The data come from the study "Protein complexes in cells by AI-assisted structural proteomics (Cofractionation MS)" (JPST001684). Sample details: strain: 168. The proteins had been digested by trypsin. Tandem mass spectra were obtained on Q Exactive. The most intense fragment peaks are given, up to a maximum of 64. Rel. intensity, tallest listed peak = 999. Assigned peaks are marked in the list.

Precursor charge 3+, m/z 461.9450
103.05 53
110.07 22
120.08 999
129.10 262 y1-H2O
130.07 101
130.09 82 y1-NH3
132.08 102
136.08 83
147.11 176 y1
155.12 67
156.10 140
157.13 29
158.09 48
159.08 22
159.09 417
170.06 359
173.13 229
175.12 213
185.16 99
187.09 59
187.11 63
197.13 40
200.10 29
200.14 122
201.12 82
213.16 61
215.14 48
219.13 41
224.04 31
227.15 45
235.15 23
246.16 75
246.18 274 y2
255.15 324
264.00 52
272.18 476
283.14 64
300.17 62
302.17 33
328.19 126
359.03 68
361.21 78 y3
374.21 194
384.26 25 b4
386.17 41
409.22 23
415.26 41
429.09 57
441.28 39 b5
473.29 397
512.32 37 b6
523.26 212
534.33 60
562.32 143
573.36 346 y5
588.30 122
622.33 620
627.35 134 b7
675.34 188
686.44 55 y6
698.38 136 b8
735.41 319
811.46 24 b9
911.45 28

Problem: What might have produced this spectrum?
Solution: KIAAGADAIVLDVK 0.99

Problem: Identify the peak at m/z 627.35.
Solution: m/z 627.35 is assigned as b7, that is, the first 7 residues (KIAAGAD), charge 1+.